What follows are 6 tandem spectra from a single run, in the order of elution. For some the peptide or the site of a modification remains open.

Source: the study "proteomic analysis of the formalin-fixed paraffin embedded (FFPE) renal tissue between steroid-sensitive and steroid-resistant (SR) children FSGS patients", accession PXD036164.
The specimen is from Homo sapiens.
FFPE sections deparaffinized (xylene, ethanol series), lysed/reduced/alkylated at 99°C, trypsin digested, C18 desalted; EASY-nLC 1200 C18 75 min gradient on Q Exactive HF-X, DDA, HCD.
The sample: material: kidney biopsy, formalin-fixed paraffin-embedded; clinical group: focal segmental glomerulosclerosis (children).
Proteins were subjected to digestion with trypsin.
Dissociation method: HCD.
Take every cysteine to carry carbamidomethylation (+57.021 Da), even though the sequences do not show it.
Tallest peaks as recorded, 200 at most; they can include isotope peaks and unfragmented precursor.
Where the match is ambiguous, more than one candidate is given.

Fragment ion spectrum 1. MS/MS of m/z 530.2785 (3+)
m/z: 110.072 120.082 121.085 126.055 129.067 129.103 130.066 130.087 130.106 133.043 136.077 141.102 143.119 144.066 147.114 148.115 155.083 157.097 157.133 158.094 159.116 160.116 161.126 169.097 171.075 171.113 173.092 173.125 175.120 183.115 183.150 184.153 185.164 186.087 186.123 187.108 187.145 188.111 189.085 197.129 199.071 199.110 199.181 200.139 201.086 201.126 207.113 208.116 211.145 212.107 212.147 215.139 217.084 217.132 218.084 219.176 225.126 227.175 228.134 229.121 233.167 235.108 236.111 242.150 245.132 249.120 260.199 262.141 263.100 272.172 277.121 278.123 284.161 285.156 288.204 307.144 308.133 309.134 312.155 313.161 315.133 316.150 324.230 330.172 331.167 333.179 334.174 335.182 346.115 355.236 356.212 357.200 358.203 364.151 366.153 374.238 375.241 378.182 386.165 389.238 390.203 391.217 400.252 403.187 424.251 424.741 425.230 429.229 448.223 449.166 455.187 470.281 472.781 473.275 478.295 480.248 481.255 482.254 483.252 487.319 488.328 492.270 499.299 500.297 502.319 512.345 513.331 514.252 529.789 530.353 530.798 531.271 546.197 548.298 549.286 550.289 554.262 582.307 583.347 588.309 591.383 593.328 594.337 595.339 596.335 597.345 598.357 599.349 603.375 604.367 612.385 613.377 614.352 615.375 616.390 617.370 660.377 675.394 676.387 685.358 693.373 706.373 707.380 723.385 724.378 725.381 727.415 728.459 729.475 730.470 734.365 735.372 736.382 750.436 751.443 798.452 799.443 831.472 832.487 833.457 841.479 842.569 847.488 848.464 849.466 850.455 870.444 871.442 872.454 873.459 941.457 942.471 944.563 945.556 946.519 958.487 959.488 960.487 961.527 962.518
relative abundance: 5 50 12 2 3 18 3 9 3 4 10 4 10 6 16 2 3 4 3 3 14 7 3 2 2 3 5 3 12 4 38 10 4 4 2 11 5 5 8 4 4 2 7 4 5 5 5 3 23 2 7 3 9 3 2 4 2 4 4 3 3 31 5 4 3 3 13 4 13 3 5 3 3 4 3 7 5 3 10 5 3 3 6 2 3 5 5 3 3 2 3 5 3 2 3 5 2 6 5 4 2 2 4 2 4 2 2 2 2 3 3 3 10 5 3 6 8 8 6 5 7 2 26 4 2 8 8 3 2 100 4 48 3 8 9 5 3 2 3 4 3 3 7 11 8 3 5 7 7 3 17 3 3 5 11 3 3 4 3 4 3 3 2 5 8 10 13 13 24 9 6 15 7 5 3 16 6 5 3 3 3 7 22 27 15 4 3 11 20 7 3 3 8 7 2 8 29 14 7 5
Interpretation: AENACVPPFTIE(me)VK, probability 55%
Fragment ions: {"120.082": "imm(F)", "121.085": "imm(F)+i", "129.103": "y1-H2O", "130.087": "y1-NH3", "130.106": "y1-H2O+i", "133.043": "imm(C(cam))", "147.114": "y1", "148.115": "y1+i", "173.092": "a2", "201.086": "b2", "315.133": "b3", "386.165": "b4", "389.238": "y3", "424.251": "y7^2", "472.781": "y8^2", "502.319": "y4", "546.197": "b5", "593.328": "y10-H2O^2", "603.375": "y5", "750.436": "y6", "751.443": "y6+i", "847.488": "y7", "944.563": "y8"}

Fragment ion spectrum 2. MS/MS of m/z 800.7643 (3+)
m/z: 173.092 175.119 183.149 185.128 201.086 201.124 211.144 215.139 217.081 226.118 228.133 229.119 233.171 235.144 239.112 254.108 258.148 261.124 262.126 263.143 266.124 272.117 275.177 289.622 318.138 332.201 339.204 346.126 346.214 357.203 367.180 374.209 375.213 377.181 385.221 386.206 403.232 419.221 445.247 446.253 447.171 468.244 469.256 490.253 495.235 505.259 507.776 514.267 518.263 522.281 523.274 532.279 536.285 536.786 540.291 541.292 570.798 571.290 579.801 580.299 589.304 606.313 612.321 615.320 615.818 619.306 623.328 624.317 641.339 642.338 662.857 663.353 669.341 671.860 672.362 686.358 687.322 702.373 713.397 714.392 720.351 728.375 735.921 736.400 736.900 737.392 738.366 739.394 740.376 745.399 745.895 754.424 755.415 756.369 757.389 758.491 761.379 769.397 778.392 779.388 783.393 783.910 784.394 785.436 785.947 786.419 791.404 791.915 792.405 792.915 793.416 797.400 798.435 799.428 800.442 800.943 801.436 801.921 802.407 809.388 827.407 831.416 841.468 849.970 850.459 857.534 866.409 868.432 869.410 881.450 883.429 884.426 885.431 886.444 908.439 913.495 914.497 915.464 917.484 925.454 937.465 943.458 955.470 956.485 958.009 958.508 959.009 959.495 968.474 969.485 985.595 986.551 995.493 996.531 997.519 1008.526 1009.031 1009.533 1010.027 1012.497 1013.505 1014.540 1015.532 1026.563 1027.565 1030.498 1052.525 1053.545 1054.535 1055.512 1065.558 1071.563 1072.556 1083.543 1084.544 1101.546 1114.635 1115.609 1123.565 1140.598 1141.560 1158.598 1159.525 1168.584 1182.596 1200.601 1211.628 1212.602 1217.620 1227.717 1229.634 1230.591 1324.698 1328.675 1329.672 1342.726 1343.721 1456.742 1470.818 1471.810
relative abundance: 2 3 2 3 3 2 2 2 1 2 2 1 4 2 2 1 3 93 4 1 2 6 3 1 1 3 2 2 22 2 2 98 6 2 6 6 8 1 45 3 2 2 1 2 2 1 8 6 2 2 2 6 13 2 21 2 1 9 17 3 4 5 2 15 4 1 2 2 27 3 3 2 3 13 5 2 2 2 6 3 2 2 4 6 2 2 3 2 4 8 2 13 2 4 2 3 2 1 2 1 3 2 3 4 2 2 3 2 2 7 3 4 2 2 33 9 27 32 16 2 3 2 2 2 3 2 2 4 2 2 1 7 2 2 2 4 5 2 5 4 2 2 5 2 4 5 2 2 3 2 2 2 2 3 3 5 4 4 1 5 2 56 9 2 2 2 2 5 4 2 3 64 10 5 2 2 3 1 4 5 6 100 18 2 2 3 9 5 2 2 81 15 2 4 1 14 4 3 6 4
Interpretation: EAALTSEEVGADLEQVEVLQK(me)K, probability 25%; alternatively EAALTSEEVGADLEQVE(me)VLQKK, probability 10%
Fragment ions for the leading candidate: {"173.092": "a2", "201.086": "b2", "468.244": "b5-H2O", "735.921": "y13^2", "758.491": "y6", "785.436": "y14^2", "841.468": "y15-NH3^2", "849.970": "y15^2", "857.534": "y7", "914.497": "y16^2", "958.009": "y17^2", "958.508": "y17^2+i", "959.009": "y17^2+2i", "985.595": "y8", "1008.526": "y18^2", "1009.031": "y18^2+i", "1009.533": "y18^2+2i", "1010.027": "y18^2+3i", "1114.635": "y9", "1227.717": "y10", "1470.818": "y13", "1471.810": "y13+i"}

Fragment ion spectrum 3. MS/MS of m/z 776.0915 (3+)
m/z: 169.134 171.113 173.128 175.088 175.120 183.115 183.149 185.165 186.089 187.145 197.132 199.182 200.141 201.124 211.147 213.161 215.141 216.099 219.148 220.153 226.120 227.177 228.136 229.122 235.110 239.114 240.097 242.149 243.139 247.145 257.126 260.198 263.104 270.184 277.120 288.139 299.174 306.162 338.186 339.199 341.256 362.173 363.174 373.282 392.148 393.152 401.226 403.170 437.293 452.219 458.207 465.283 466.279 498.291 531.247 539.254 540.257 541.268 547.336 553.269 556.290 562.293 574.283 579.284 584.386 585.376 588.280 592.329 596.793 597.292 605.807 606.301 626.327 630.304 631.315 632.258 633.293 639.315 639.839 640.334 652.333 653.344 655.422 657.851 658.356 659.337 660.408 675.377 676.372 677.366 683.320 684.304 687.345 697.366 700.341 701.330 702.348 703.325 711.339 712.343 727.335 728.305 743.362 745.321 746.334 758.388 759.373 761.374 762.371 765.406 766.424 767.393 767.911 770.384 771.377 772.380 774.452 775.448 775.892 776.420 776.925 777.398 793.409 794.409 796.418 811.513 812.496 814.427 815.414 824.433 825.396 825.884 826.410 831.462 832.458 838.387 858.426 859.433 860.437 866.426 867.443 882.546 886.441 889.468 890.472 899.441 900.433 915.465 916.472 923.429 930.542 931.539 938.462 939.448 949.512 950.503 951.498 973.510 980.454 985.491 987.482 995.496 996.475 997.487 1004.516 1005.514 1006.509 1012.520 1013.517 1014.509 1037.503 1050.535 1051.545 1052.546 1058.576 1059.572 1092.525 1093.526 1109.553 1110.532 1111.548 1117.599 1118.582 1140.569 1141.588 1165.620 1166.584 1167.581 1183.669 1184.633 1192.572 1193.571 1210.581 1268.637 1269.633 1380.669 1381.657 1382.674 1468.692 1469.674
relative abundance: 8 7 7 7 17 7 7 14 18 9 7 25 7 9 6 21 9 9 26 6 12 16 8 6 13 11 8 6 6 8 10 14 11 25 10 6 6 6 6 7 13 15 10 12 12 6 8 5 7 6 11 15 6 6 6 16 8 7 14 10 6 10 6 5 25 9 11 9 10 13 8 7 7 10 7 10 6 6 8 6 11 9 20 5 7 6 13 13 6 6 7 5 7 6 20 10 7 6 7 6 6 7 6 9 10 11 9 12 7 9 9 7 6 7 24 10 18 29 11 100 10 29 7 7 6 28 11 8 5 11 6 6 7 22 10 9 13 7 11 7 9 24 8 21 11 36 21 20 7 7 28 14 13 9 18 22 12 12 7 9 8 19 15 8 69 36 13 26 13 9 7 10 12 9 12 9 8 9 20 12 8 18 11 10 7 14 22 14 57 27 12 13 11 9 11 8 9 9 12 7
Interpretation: K(me)FANSLVGVQQQLQAFNTYR, probability 80%
Fragment ions: {"175.120": "y1", "338.186": "y2", "553.269": "y4", "562.293": "b5", "657.851": "b12^2", "658.356": "b6-NH3", "675.377": "b6", "683.320": "y5-NH3", "700.341": "y5", "771.377": "y6", "772.380": "y6+i", "774.452": "b7", "831.462": "b8", "832.458": "b8+i", "899.441": "y7", "930.542": "b9", "931.539": "b9+i", "995.496": "y8-NH3", "1012.520": "y8", "1013.517": "y8+i", "1140.569": "y9", "1268.637": "y10", "1269.633": "y10+i"}

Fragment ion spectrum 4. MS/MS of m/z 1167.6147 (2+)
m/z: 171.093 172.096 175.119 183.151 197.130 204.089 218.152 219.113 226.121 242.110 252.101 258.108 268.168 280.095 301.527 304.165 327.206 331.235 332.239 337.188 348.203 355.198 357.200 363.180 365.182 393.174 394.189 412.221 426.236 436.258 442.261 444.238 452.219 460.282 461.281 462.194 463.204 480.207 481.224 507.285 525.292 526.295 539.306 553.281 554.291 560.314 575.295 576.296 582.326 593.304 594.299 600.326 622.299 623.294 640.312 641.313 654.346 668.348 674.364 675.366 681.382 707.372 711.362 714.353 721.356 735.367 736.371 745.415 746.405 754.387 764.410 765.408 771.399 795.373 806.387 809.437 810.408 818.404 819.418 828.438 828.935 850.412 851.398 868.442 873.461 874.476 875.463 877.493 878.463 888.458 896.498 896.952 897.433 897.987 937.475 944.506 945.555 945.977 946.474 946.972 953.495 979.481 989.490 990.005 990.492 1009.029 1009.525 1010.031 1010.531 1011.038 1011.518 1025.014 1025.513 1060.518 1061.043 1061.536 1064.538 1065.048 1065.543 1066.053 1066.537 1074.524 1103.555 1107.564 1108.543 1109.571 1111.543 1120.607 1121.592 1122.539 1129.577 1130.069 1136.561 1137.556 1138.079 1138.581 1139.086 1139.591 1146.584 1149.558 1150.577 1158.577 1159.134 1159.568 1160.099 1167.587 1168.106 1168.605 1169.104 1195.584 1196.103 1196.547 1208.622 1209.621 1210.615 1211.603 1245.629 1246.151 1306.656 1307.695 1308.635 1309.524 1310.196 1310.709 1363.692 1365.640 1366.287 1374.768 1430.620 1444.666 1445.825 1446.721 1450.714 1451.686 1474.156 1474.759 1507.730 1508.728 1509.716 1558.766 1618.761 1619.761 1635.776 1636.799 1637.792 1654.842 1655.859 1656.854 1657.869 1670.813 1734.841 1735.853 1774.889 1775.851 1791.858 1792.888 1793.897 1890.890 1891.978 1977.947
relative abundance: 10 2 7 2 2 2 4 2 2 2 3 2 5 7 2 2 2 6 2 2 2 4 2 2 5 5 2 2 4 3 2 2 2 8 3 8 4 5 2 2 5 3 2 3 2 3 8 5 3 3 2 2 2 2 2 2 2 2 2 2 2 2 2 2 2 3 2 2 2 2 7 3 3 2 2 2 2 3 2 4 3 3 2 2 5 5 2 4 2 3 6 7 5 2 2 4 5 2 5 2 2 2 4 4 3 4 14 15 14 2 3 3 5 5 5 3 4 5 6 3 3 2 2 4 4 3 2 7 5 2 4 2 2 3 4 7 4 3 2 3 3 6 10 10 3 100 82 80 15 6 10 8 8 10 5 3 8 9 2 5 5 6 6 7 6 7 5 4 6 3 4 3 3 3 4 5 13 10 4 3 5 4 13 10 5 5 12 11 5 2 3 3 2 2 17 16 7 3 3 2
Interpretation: LTAASVGVQGSGWGWLGFNK(me)ER, probability 65%; alternatively LTAASVGVQGSGWGWLGFNKE(me)R, probability 25%
Protein match: Superoxide dismutase [Mn], mitochondrial (SOD2, P04179)
Fragment ions for the leading candidate: {"175.119": "y1", "197.130": "b2-H2O", "268.168": "b3-H2O", "304.165": "y2", "426.236": "b5-H2O", "444.238": "b5", "525.292": "b6-H2O", "526.295": "b6-H2O+i", "560.314": "y4", "582.326": "b7-H2O", "600.326": "b7", "681.382": "b8-H2O", "707.372": "y5", "746.405": "y6-H2O", "764.410": "y6", "765.408": "y6+i", "809.437": "b9-H2O", "818.404": "y14^2", "877.493": "y7", "937.475": "y17-NH3^2", "945.977": "y17^2", "946.474": "y17^2+i", "946.972": "y17^2+2i", "953.495": "b11-H2O", "989.490": "y18^2", "1011.518": "b12-NH3", "1025.014": "y19^2", "1025.513": "y19^2+i", "1060.518": "y20^2", "1103.555": "y9-NH3", "1120.607": "y9", "1158.577": "precursor-H2O^2", "1306.656": "y10", "1363.692": "y11", "1450.714": "y12", "1507.730": "y13", "1508.728": "y13+i", "1618.761": "y14-NH3", "1619.761": "y14-NH3+i", "1635.776": "y14", "1734.841": "y15", "1735.853": "y15+i", "1774.889": "b18", "1791.858": "y16", "1977.947": "y18"}

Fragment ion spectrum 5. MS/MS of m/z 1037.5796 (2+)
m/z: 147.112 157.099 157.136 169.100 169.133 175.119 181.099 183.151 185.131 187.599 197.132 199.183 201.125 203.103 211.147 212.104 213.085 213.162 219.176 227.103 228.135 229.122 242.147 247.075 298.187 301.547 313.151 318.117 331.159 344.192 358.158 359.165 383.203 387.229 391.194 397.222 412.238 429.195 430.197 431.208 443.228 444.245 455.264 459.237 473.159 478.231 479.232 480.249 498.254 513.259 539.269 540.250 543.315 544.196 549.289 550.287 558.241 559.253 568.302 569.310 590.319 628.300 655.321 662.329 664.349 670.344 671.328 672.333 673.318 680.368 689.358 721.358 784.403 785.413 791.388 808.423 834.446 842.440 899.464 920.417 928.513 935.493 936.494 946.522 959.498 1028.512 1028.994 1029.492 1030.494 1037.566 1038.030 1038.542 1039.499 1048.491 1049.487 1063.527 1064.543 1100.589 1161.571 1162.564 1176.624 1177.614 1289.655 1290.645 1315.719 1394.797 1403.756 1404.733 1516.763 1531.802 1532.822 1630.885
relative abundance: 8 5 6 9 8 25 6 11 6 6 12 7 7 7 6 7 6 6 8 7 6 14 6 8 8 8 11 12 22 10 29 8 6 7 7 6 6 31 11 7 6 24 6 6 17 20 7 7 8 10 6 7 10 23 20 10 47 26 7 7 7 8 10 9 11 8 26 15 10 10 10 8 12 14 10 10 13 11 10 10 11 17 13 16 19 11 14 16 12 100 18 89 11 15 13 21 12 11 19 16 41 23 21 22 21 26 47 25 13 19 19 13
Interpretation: SSK(fo)LVQNIIQTAVDQFVR, probability 85%
Chemical formula: C91H152N26O29 | Precursor mass error: +11.0 ppm | Protein match: A-kinase anchor protein 12 (AKAP12, Q02952)
Fragment ions: {"175.119": "y1", "313.151": "b3-H2O", "331.159": "b3", "444.245": "b4", "543.315": "b5", "664.349": "y5", "785.413": "b7", "834.446": "y7", "935.493": "y8", "936.494": "y8+i", "1037.566": "precursor^2", "1176.624": "y10", "1403.756": "y12", "1531.802": "y13", "1630.885": "y14"}

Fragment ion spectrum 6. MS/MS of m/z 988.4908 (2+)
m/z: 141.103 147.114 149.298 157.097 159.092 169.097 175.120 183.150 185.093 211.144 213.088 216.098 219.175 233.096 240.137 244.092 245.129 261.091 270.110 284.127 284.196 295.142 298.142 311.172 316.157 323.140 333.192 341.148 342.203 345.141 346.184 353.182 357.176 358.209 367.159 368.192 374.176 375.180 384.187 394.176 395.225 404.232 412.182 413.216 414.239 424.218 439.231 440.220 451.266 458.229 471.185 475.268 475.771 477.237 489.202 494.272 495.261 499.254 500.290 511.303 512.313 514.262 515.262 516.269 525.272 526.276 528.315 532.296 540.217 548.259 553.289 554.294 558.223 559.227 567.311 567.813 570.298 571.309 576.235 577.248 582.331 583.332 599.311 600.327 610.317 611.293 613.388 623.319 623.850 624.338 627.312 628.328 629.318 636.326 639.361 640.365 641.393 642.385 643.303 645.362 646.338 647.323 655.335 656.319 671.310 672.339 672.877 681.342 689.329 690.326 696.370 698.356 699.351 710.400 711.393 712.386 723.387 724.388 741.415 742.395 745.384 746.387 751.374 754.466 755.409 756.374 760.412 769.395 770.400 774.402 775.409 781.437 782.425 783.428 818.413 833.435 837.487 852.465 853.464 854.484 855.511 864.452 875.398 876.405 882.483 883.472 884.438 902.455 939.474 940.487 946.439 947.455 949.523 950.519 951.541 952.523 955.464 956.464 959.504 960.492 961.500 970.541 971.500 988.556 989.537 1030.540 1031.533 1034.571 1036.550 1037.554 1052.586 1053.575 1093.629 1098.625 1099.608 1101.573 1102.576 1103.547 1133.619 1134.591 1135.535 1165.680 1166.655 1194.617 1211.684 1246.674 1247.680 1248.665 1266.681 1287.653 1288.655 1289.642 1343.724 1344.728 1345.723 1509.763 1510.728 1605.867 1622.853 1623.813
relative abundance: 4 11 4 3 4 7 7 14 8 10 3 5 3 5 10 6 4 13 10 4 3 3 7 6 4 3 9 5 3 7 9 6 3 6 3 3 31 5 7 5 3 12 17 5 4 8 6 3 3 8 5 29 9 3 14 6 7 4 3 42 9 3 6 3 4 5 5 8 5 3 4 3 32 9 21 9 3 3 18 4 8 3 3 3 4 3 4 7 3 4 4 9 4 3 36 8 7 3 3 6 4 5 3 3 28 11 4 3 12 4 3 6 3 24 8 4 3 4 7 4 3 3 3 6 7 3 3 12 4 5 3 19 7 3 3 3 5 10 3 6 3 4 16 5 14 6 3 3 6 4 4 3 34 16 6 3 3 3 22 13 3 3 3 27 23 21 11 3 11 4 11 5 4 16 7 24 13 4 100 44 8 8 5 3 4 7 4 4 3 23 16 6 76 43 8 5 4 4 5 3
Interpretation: (fo)-TMLDSLWAAGQELQAWK, probability 85%
Chemical formula: C89H134N22O27S | Precursor mass error: +8.1 ppm | Protein match: Triokinase/FMN cyclase (TKFC, Q3LXA3)
Fragment ions: {"147.114": "y1", "159.092": "imm(W)", "233.096": "a2", "261.091": "b2", "333.192": "y2", "346.184": "a3", "374.176": "b3", "375.180": "b3+i", "404.232": "y3", "471.185": "b4-H2O", "489.202": "b4", "499.254": "internal-QELQ", "515.262": "y4-NH3", "516.269": "y4-NH3+i", "532.296": "y4", "558.223": "b5-H2O", "559.227": "b5-H2O+i", "576.235": "b5", "671.310": "b6-H2O", "689.329": "b6", "690.326": "b6+i", "875.398": "b7", "876.405": "b7+i", "946.439": "b8", "959.504": "y8", "1030.540": "y9", "1101.573": "y10", "1102.576": "y10+i", "1287.653": "y11", "1288.655": "y11+i"}